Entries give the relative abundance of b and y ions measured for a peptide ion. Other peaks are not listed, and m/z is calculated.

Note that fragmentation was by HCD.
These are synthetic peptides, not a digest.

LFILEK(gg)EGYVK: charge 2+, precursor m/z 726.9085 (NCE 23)
147.113 93 = y1
246.181 20 = y2
261.160 100 = b2
374.244 65 = b3
409.245 12 = y3
466.266 24 = y4
487.328 16 = b4
540.290 19 = y8(2+)
595.309 24 = y5
596.832 98 = y9(2+)
616.370 13 = b5
670.366 53 = y10(2+)
837.446 41 = y6
858.508 16 = b6
966.489 64 = y7
987.551 10 = b7
1044.572 10 = b8
1079.573 88 = y8
1192.657 47 = y9
1207.636 14 = b9
1306.704 38 = b10

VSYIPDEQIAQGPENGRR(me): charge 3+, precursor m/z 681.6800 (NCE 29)
187.108 2 = b2
189.135 1 = y1
350.171 9 = b3
463.255 2 = b4
620.331 2 = y11(2+)
684.853 10 = y12(2+)
742.366 3 = y13(2+)
790.892 100 = y14(2+)
847.434 8 = y15(2+)
928.966 10 = y16(2+)
972.482 7 = y17(2+)

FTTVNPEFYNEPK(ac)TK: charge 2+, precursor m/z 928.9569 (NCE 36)
147.113 1 = y1
248.160 6 = y2
249.123 11 = b2
350.171 2 = b3
418.266 9 = y3
515.319 100 = y4
644.361 9 = y5
647.819 5 = y10(2+)
758.404 17 = y6
921.468 17 = y7
1068.536 14 = y8
1197.579 5 = y9
1294.631 25 = y10
1408.674 5 = y11

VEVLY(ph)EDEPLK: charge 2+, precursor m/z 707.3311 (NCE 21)
147.113 4 = y1
229.118 54 = b2
328.187 41 = b3
357.250 11 = y3
441.271 16 = b4
486.292 7 = y4
543.741 11 = y8(2+)
593.276 100 = y9(2+)
601.319 4 = y5
657.797 9 = y10(2+)
684.300 8 = b5
730.362 14 = y6
813.343 2 = b6
928.370 3 = b7
973.391 46 = y7
1057.413 7 = b8
1086.475 54 = y8
1185.544 43 = y9
1267.549 3 = b10
1314.587 2 = y10

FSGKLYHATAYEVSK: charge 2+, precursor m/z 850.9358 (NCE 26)
147.113 18 = y1
234.145 69 = y2
333.213 23 = y3
420.224 30 = b4
462.256 14 = y4
533.308 62 = b5
625.319 17 = y5
684.833 59 = b12(2+)
696.372 47 = b6
733.886 44 = y13(2+)
734.367 60 = b13(2+)
777.402 31 = y14(2+)
797.404 38 = y7
833.430 69 = b7
868.441 41 = y8
904.468 20 = b8
1005.515 100 = b9
1168.563 82 = y10
1239.616 21 = b11
1281.647 41 = y11
1368.658 23 = b12
1467.727 28 = b13

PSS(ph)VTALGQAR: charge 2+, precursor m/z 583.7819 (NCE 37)
175.119 21 = y1
185.092 19 = b2
246.156 5 = y2
352.090 14 = b3
374.215 4 = y3
431.236 53 = y4
544.320 49 = y5
615.357 53 = y6
716.405 100 = y7
815.473 25 = y8
982.472 3 = y9
1069.504 2 = y10